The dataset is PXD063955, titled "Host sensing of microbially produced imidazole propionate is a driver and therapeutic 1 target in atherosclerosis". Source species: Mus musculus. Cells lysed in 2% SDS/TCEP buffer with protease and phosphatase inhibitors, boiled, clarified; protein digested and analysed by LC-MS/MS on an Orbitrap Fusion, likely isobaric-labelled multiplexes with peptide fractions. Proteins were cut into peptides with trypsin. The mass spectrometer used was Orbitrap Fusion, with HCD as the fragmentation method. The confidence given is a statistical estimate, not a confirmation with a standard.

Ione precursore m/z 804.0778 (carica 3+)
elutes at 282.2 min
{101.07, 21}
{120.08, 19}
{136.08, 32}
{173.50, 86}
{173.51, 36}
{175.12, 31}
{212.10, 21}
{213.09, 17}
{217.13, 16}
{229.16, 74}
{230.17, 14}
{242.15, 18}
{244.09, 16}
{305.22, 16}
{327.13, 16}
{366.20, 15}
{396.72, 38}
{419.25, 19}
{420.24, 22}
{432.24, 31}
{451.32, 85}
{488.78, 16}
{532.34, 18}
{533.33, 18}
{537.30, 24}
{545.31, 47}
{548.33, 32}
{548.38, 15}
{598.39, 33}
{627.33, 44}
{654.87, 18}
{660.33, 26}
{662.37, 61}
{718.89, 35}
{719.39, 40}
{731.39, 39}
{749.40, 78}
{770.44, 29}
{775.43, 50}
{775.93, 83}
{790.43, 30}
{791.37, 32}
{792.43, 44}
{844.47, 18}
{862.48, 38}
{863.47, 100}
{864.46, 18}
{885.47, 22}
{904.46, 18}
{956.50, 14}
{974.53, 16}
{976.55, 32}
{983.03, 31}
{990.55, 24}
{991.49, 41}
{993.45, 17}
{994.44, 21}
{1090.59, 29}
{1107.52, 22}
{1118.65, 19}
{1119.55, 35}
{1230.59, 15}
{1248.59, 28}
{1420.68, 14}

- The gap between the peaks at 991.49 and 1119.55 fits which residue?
  Taking the difference yields 128.06, in agreement with glutamine (Q), residue mass 128.06.

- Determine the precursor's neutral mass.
  Subtract 1.00728 from the m/z and multiply the result by 3: 2409.212 Da.

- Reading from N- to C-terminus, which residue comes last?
  R, arginine.

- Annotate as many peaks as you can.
  - b4, 749.40
- b3, 662.37
- y4, 545.31
- y8, 991.49
- b4-H2O, 731.39
- b5, 862.48
- y9, 1119.55
- y6, 791.37
- y1, 175.12
- y10, 1248.59
- y5, 660.33
- b6, 990.55
- b1, 420.24
- Imm-Q, 101.07
- b2, 533.33
- b5-H2O, 844.47
- y7, 904.46
- cleaved tag, 305.22
- y10-H2O, 1230.59
- y12, 1420.68

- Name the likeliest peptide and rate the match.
  [TMTpro]-DLESLQTAEQSLMDLQER [0.99]
Further peaks fit a co-eluting peptide: [TMTpro]-LNMEAINYMAADGDFK[TMTpro]/3 at m/z 804.41, with y1 451.32, b2 532.34, y2 598.39, y4 770.44, b4 792.43, b5 863.47, y5 885.47, y6 956.50, b6 976.55, b7 1090.59